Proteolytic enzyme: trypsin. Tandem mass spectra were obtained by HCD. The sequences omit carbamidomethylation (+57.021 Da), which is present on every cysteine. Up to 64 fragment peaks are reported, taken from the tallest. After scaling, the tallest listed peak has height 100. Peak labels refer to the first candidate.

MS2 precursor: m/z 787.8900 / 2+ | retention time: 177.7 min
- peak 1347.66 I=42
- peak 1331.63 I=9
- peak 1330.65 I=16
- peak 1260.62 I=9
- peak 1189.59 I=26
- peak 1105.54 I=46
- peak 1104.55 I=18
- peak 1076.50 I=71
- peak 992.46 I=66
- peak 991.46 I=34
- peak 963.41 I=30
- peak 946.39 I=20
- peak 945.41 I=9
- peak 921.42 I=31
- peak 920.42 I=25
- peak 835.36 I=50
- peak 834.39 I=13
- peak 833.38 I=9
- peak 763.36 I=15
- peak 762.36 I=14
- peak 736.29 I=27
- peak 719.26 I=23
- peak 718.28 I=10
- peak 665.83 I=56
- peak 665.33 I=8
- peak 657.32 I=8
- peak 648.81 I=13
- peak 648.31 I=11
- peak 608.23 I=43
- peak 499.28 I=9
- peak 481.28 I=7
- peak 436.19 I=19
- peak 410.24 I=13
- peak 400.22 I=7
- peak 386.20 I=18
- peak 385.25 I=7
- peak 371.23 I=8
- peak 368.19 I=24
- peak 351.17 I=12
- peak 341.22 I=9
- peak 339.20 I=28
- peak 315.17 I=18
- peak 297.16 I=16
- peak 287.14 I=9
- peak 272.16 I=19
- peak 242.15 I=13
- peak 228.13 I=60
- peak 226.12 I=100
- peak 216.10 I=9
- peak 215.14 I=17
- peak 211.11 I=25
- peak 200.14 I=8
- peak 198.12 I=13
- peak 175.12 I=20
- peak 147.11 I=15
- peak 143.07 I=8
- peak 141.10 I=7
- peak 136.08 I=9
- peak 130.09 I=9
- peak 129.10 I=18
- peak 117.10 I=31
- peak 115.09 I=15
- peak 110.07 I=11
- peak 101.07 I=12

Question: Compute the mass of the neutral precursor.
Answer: Computed: 1573.765 Da. Method: (m/z − 1.00728) × 2.

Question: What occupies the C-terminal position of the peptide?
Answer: K (lysine).

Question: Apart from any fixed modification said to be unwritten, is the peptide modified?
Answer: No, nothing to report.

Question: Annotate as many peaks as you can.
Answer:
y1+: 147.11
y3+: 436.19
y5+: 608.23
y6+: 736.29
y7+: 835.36
y8+: 963.41
y9+: 1076.50
y10+: 1189.59
y11+: 1260.62
y12+: 1347.66
b2+: 228.13
b3+: 315.17
b4+: 386.20
b5+: 499.28
y1-H2O+: 129.10
y1-NH3+: 130.09
y6-H2O+: 718.28
y6-NH3+: 719.26
y8-H2O+: 945.41
y8-NH3+: 946.39
y12-NH3+: 1330.65
y12-H2O++: 665.33
y12-NH3++: 665.83
b2-NH3+: 211.11
b3-H2O+: 297.16
b4-H2O+: 368.19
b5-H2O+: 481.28
a2+: 200.14
int QS: 216.10
int LQ: 242.15
int SAI: 272.16
int QSA: 287.14
int LQV: 341.22
int SAIL: 385.25
int QSAI: 400.22
imm(Q): 101.07

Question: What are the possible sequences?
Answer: VQSAILQVQGDCEK
Chance of being right: 0.90